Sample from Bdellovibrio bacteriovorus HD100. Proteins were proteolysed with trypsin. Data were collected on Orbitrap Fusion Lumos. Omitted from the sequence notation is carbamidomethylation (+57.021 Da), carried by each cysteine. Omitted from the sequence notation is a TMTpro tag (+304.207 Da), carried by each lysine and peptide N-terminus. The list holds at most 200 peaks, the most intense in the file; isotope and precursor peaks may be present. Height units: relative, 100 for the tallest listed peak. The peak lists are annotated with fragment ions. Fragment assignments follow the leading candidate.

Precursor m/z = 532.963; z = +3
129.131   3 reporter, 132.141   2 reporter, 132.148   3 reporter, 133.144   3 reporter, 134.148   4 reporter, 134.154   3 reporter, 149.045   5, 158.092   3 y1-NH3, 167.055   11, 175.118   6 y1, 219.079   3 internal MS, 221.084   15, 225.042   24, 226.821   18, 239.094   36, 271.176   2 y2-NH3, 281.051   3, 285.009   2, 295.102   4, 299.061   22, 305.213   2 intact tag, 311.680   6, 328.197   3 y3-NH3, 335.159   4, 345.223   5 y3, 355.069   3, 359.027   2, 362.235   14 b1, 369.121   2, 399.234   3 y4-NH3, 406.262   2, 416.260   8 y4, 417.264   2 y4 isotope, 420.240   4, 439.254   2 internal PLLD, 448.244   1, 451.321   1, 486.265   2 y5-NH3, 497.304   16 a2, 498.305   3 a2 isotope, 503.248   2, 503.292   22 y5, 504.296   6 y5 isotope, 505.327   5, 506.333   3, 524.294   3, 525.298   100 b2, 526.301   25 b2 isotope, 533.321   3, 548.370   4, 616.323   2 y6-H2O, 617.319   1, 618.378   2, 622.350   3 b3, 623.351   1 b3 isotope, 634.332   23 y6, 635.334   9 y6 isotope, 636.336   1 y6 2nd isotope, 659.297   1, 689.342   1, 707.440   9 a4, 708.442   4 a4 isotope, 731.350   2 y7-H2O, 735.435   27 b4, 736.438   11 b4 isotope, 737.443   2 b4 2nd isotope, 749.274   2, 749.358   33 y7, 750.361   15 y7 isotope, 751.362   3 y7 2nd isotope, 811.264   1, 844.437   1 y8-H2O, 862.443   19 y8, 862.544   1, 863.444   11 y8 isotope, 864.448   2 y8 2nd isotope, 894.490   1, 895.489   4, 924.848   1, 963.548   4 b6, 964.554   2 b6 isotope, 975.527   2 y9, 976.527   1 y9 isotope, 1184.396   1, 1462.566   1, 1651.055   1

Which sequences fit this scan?
GYPLLDMSAGLR
P(correct): 99%

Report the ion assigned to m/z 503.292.
m/z: 503.292 | Ion: y5 | Description: the last 5 residues (SAGLR), charge 1+

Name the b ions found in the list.
b1, b2, b3, b4 and b6.

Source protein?
Hypothetical abductin-like protein (Bd0834, Q6MPL5), residues 257 to 268.